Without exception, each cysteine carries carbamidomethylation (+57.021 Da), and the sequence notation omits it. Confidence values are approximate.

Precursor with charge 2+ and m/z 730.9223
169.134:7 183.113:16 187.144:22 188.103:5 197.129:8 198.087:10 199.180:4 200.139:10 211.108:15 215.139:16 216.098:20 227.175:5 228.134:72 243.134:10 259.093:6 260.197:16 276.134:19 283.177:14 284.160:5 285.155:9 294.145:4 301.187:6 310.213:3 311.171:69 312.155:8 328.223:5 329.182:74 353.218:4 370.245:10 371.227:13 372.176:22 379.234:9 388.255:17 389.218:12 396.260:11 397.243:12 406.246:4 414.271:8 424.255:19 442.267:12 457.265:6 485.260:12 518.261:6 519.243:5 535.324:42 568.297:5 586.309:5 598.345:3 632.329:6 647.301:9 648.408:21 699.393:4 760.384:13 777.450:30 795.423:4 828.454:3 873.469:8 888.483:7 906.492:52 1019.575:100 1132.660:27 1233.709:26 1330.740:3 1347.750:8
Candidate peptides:
1. INTILEEIFQIK	high, 99%
Chemical formula: C68H113N15O20; Intensity explained: 85%; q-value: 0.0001; From protein: NAD-dependent epimerase/dehydratase domain-containing protein (EHI_098800, C4M882); Observed mass: 1459.830 Da; Stretches of unproven order: I11-K12
Identified fragments: 260.197: y2, 388.255: y3, 535.324: y4, 648.408: y5, 777.450: y6, 906.492: y7, 1019.575: y8, 1132.660: y9, 1233.709: y10, 1347.750: y11, 228.134: b2, 329.182: b3, 442.267: b4, 370.245: y3-H2O, 371.227: y3-NH3, 888.483: y7-H2O, 211.108: b2-NH3, 311.171: b3-H2O, 312.155: b3-NH3, 424.255: b4-H2O, 795.423: b7-H2O, 200.139: a2, 301.187: a3, 414.271: a4, 187.144: internal-TI-CO, 188.103: internal-NT-CO, 197.129: internal-TI-H2O, 198.087: internal-NT-H2O, 199.180: internal-IL-CO, 215.139: internal-TI, 216.098: internal-NT, 227.175: internal-IL, 243.134: internal-LE, 259.093: internal-EE, 276.134: internal-FQ, 310.213: internal-TIL-H2O, 328.223: internal-TIL, 372.176: internal-LEE, 389.218: internal-IFQ, 457.265: internal-TILE, 485.260: internal-ILEE, 518.261: internal-EIFQ, 519.243: internal-EEIF

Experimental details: The sample under study is from Entamoeba histolytica HM-1:IMSS. Conditions of this sample: strain: HM-1:IMSS; material: trophozoites; genotype: empty vector (pEhEx-HA mock); treatment: DSP crosslinking; medium: BIS medium; extract: anti-HA co-immunoprecipitation eluate. Peptides were produced with trypsin as the protease. Run on Orbitrap Fusion Lumos.